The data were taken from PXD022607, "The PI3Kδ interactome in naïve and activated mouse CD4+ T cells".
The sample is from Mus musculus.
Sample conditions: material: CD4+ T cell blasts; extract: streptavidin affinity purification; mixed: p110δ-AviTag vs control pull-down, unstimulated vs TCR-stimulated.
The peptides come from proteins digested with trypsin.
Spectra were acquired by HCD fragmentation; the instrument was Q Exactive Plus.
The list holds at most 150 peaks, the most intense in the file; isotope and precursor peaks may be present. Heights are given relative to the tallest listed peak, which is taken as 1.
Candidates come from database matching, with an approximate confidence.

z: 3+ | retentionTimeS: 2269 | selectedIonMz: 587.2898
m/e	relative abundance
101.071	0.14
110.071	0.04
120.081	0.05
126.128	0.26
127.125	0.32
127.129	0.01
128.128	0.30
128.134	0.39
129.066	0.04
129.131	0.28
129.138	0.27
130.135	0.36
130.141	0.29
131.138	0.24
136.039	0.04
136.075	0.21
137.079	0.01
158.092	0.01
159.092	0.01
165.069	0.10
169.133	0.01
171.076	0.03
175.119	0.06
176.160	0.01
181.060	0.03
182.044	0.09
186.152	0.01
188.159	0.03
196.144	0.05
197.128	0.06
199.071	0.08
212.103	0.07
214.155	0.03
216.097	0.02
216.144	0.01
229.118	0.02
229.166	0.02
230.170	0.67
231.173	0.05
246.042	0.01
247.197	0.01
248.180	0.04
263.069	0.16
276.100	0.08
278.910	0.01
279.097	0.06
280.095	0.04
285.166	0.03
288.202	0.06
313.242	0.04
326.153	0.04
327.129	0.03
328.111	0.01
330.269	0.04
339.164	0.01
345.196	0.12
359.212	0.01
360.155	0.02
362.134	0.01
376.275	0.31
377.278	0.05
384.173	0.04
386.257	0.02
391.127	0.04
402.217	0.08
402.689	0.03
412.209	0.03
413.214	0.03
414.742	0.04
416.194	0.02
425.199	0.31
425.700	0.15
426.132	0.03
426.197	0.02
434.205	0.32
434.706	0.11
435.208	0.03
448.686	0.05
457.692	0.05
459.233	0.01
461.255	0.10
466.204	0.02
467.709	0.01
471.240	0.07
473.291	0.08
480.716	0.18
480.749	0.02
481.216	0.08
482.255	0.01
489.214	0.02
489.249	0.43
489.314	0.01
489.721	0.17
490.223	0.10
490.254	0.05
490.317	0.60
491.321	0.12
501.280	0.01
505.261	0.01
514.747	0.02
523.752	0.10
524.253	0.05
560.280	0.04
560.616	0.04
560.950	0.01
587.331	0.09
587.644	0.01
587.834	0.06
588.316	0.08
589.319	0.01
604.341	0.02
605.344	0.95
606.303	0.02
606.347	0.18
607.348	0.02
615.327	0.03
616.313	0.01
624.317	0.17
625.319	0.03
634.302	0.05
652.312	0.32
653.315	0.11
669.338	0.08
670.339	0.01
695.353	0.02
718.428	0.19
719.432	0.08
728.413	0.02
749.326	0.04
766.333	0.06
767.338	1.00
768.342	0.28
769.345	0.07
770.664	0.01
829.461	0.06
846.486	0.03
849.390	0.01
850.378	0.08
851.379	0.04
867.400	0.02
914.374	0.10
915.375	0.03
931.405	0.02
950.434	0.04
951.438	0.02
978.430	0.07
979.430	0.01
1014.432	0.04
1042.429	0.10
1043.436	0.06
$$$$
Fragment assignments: 376.275 (y1 +K(tmt)); 490.317 (y2 +N); 605.344 (y3 +D); 718.428 (y4 +I); 846.486 (y5 +Q); 345.196 (b1 +(tmt)-D); 402.217 (b2 +G); 489.249 (b3 +S); 652.312 (b4 +Y); 767.338 (b5 +D); 914.374 (b6 +M(ox)); 1042.429 (b7 +Q); 473.291 (y2-NH3); 587.331 (y3-H2O); 829.461 (y5-NH3); 414.742 (y5-H2O²⁺); 471.240 (b3-H2O); 634.302 (b4-H2O); 749.326 (b5-H2O); 850.378 (b6-CH4SO); 978.430 (b7-CH4SO); 461.255 (a3); 624.317 (a4); 1014.432 (a7); 229.118 (int. ID); 263.069 (int. DM(ox)); 276.100 (int. M(ox)Q); 279.097 (int. YD); 391.127 (int. DM(ox)Q); 426.132 (int. YDM(ox)); 101.071 (imm(Q)); 136.075 (imm(Y)); 230.170 (intact tag); 126.128 (tag reporter); 127.125 (tag reporter); 127.129 (tag reporter); 128.128 (tag reporter); 128.134 (tag reporter); 129.131 (tag reporter); 129.138 (tag reporter); 130.135 (tag reporter); 130.141 (tag reporter); 131.138 (tag reporter); 137.079 (imm(Y) iso1); 231.173 (intact tag iso1); 377.278 (y1 iso1); 491.321 (y2 iso1); 606.347 (y3 iso1); 607.348 (y3 iso2); 625.319 (a4 iso1); 653.315 (b4 iso1); 719.432 (y4 iso1); 768.342 (b5 iso1); 769.345 (b5 iso2); 851.379 (b6-CH4SO iso1); 915.375 (b6 iso1); 979.430 (b7-CH4SO iso1); 1043.436 (b7 iso1)
Rank 1: (tmt)-DGSYDM(ox)QIDNK(tmt)
Confidence in the match: 99%
PTMs: a TMT 6/10/11-plex tag on the N-terminus, oxidation on M6 and a TMT 6/10/11-plex tag on K11; Elemental formula: C68[13C]8H120N16[15N]2O27S; Theoretical neutral mass: 1758.8500 Da; Cleavages seen: 10 of 10; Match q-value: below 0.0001; Residues the ladder does not order: none